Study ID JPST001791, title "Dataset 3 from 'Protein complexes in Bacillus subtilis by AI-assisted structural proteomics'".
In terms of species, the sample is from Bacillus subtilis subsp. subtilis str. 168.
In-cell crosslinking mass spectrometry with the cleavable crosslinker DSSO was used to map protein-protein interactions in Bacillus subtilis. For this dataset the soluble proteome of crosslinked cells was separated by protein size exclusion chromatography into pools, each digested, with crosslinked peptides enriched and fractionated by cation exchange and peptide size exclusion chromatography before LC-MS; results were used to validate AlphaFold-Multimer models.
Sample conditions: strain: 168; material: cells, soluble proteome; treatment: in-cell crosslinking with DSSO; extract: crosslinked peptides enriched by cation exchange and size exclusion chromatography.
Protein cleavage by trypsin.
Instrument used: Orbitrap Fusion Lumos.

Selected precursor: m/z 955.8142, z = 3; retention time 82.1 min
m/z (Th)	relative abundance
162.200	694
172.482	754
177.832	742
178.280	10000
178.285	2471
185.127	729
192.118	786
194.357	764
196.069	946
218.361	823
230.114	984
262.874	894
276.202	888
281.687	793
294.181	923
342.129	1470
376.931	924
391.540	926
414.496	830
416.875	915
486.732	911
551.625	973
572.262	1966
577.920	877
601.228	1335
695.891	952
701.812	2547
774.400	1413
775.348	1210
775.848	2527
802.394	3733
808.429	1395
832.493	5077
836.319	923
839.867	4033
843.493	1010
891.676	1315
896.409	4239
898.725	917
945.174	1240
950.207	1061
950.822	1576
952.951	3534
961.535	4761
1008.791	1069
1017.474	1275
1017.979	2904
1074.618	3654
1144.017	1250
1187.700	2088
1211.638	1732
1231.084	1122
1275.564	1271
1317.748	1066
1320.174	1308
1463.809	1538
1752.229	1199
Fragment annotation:
* 294.181 = y2 +FK
* 832.493 = y7
* 961.535 = y8 +E
* 1074.618 = y9 +I
* 1187.700 = y10 +L
* 1463.809 = y12 +FE
* 802.394 = b8
* 572.262 = b11^2 +PED
* 701.812 = b13^2 +MQ
* 775.348 = b14^2 +F
* 839.867 = b15^2 +E
* 896.409 = b16^2 +L
* 952.951 = b17^2 +I
* 1017.474 = b18^2 +E
* 774.400 = a8
* 342.129 = int(PED)
* 601.228 = int(PEDMQ)
* 1017.979 = b18^2 iso1
Candidates, best first:
  SHHNVGGLPEDMQFELIEPLNTLFK [very likely, 90%]
PTMs: none; Chemical formula: C129H197N33O39S; Precursor mass error: +1.4 ppm; Explained intensity: 48%; Backbone bonds with an ion: 9 of 24; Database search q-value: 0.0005; Organism: Bacillus subtilis; Observed mass: 2864.421 Da; Stretches of unproven order: S1-L8, P9-D11, M12-Q13, P19-L23, F24-K25